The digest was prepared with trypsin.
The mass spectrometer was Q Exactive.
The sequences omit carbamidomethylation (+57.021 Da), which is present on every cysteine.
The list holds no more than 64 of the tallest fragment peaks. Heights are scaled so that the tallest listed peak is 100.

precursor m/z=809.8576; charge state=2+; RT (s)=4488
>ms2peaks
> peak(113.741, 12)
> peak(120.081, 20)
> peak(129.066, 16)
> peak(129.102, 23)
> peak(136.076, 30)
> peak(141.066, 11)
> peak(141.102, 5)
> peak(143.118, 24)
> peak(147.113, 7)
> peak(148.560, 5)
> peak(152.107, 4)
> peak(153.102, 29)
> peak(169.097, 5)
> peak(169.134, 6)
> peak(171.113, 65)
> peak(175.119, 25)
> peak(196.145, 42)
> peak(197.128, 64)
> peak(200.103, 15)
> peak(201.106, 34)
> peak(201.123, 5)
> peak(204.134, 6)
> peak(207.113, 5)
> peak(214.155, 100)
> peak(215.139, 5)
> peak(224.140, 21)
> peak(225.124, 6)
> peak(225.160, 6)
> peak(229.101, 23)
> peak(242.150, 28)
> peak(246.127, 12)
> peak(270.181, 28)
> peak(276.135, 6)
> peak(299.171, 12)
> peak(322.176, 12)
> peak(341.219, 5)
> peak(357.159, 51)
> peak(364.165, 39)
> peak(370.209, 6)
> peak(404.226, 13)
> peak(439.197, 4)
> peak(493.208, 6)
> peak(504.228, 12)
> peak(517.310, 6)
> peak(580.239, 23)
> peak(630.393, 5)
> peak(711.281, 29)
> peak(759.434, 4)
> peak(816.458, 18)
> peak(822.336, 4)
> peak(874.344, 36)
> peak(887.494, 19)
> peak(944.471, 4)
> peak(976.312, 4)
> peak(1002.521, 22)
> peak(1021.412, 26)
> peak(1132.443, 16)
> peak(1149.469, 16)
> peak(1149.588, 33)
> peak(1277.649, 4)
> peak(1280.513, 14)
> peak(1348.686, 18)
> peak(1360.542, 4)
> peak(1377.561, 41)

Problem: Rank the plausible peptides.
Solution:
* QLPMQFYMSECGK (99%)

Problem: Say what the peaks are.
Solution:
214.155,a2
357.159,int(PMQ)
1377.561,y11
364.165,y3
874.344,y7
201.106,int(PM-CO)
136.076,Y immonium
711.281,y6
242.150,b2
1021.412,y8
129.102,y1-H2O
229.101,int(PM)
580.239,y5
224.140,b2-H2O
120.081,F immonium
1132.443,y9-NH3
1149.469,y9
1280.513,y10
322.176,b3-NH3
504.228,int(PMQF)
147.113,y1
225.124,b2-NH3
204.134,y2
493.208,y4
276.135,int(QF)
439.197,int(QFY)
1360.542,y11-NH3
Probable co-eluting peptide: AVVAQFDAGELITQR/2 at m/z 809.43, with b2 171.113, y1 175.119, b3 270.181, b4 341.219, y3 404.226, y4 517.310, y5 630.393, y6 759.434, y7 816.458, y8 887.494, y9 1002.521, y10 1149.588, y11 1277.649, y12 1348.686